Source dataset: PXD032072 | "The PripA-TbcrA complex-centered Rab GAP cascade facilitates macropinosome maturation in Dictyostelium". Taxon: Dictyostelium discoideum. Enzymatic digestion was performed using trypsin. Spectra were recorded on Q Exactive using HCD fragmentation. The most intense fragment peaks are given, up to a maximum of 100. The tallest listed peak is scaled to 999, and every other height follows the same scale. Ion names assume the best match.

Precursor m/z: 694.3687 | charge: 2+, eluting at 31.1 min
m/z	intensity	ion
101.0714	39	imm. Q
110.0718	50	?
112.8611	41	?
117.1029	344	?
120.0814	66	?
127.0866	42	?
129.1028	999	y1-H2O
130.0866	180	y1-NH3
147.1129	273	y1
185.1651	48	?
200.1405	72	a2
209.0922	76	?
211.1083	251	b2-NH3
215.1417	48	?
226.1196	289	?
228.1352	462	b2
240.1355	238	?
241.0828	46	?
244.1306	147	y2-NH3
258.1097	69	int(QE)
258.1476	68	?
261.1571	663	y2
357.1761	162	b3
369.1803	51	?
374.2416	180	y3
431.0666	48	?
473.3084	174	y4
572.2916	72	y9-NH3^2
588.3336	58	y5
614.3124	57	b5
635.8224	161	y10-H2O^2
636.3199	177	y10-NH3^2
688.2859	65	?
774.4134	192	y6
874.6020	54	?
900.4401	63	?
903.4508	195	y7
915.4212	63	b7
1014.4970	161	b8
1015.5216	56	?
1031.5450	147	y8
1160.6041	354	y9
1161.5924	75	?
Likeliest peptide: VQEKEWDVLNK (prob. 99%)
Molecular formula: C62H98N16O20
Calculated monoisotopic mass: 1386.7143 Da
Mass error: +6.1 ppm
Share of listed intensity explained: 75%
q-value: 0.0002
Source protein: Heat shock cognate 90 kDa protein (hspD, P54651)
Location: 250-260
Order not shown by the fragments: V1-Q2